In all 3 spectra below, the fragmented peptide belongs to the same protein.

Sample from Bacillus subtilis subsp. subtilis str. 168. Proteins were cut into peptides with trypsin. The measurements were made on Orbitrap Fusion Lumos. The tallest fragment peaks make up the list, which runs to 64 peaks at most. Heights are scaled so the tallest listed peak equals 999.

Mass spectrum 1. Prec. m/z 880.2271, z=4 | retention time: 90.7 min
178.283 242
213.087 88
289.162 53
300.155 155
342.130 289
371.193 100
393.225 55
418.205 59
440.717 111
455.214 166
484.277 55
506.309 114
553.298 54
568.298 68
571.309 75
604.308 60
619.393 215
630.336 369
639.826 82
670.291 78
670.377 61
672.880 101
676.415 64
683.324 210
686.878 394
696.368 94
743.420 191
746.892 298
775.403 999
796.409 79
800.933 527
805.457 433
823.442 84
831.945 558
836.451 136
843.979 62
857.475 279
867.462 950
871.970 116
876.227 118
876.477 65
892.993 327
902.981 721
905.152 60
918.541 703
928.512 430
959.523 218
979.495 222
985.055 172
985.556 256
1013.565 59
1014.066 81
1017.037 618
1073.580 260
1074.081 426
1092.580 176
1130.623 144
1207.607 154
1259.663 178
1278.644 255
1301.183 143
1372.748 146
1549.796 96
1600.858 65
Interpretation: LAHALLGELPDELLDLAAIGTIADLVPLHDENR
How sure: very strong
Identified fragments: 213.09 [internal PD], 289.16 [y2], 300.16 [internal LGE], 342.13 [internal PDE], 371.19 [internal DLAA], 393.23 [b4], 418.21 [y3], 440.72 [y7++], 455.21 [internal ELPD], 506.31 [b5], 568.30 [internal PDELL], 604.31 [y10++], 619.39 [b6], 630.34 [b12++], 639.83 [y11++], 670.29 [y5], 676.42 [b7], 683.32 [internal PDELLD], 686.88 [b13++], 696.37 [y12++], 743.42 [b14++], 746.89 [y13++], 775.40 [y14++], 800.93 [b15++], 805.46 [b8], 831.95 [y15++], 857.48 [b16++], 867.46 [y16++], 892.99 [b17++], 902.98 [y17++], 905.15 [y25+++], 918.54 [b9], 928.51 [b18++], 959.52 [y18++], 979.50 [y8], 985.06 [b19++], 985.56 [b19++ isotope], 1013.57 [b20++], 1014.07 [b20++ isotope], 1017.04 [y19++], 1073.58 [y20++], 1074.08 [y20++ isotope], 1092.58 [y9], 1130.62 [b11], 1207.61 [y10], 1259.66 [b12], 1278.64 [y11], 1372.75 [b13], 1549.80 [y14], 1600.86 [b15]

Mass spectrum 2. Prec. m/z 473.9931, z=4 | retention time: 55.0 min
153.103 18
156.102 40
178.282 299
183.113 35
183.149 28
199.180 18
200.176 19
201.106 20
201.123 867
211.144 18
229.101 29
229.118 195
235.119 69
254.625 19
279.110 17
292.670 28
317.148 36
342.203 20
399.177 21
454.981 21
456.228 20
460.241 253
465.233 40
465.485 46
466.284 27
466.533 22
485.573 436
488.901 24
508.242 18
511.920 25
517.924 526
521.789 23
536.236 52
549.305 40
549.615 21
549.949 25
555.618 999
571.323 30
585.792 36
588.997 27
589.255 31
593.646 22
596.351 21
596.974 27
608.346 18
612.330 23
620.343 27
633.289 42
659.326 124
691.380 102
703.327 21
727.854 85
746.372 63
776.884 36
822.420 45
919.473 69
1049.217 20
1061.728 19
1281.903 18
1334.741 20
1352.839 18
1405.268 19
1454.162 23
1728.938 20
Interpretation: DILPHFGGHPMAAGMTLK
How sure: very strong
Identified fragments: 183.15 [internal LP-CO], 201.11 [internal PM-CO], 201.12 [a2], 211.14 [internal LP], 229.10 [internal PM], 229.12 [b2], 235.12 [internal PH], 342.20 [b3], 399.18 [internal HFGG], 460.24 [y9++], 485.57 [y14+++], 517.92 [y15+++], 549.31 [y5], 555.62 [y16+++], 585.79 [y12++], 620.34 [y6], 633.29 [internal PHFGGH], 659.33 [y13++], 691.38 [y7], 727.85 [y14++], 822.42 [y8], 919.47 [y9]

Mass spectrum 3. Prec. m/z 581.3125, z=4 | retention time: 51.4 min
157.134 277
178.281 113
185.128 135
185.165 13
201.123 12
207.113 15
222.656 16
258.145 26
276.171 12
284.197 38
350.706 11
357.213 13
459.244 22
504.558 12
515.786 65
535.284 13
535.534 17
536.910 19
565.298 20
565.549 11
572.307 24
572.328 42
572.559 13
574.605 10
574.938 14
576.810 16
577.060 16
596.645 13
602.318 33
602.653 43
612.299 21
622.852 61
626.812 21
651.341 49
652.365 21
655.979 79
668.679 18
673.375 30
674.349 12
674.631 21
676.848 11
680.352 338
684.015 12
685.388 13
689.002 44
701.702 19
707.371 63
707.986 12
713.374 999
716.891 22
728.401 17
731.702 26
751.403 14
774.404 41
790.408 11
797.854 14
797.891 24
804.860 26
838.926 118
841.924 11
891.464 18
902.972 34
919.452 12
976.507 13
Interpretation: AIVSFKEDSTTLLQTEDLRR
How sure: very strong
Identified fragments: 157.13 [a2], 185.13 [b2], 222.66 [y3++], 258.15 [internal KE], 276.17 [internal FK], 284.20 [b3], 459.24 [y7++], 515.79 [y8++], 535.28 [y18++++], 535.53 [y18++++ isotope], 572.33 [y9++], 576.81 [parent-H2O++++], 577.06 [parent-NH3++++], 602.32 [y15+++], 602.65 [y15+++ isotope], 622.85 [y10++], 651.34 [y16+++], 673.38 [y11++], 680.35 [y17+++], 713.37 [y18+++], 716.89 [y12++], 774.40 [y13++], 838.93 [y14++], 902.97 [y15++], 976.51 [y16++]

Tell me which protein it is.
Single-stranded-DNA-specific exonuclease RecJ (recJ, O32044).

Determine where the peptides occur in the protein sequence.
LAHALLGELPDELLDLAAIGTIADLVPLHDENR (206-238), DILPHFGGHPMAAGMTLK (406-423), AIVSFKEDSTTLLQTEDLRR (589-608).

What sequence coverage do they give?
A total of 71 of 786 residues (9%).